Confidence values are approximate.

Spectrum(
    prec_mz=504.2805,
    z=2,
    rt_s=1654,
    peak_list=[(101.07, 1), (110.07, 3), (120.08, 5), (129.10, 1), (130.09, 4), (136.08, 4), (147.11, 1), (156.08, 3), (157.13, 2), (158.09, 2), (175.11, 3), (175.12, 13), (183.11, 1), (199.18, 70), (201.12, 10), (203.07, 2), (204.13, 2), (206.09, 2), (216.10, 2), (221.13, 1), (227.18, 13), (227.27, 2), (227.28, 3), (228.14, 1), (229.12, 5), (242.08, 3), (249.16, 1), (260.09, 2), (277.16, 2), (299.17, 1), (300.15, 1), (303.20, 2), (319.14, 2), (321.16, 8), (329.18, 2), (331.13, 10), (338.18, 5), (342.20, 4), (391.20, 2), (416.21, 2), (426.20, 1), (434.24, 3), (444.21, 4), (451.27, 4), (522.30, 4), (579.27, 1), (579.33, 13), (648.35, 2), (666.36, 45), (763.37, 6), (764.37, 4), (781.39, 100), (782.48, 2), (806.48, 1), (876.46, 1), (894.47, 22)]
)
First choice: LLDSGAIYR
Posterior probability: 99%
Other candidates: none found
Mods: none; Calculated mass: 1006.5447 Da; Precursor error: +1.7 ppm; Backbone bonds with an ion: 8 of 8; Neutral mass: 1006.546 Da
Ion assignments: {"immonium Y": 136.08, "y1-NH3+": 158.09, "y1+": 175.12, "a2+": 199.18, "int. LD-CO": 201.12, "int. DS": 203.07, "int. SGA": 216.10, "b2+": 227.18, "int. LD": 229.12, "int. DSG-H2O": 242.08, "int. IY-CO": 249.16, "int. DSG": 260.09, "int. IY": 277.16, "y2-NH3+": 321.16, "int. SGAI": 329.18, "int. DSGA": 331.13, "y2+": 338.18, "b3+": 342.20, "y7++": 391.20, "y3-NH3+": 434.24, "y3+": 451.27, "y4+": 522.30, "y5+": 579.33, "y6-H2O+": 648.35, "y6+": 666.36, "y7-H2O+": 763.37, "y7-NH3+": 764.37, "y7+": 781.39, "y8-H2O+": 876.46, "y8+": 894.47}

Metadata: Proteins were subjected to digestion with trypsin. The fragmentation method was HCD.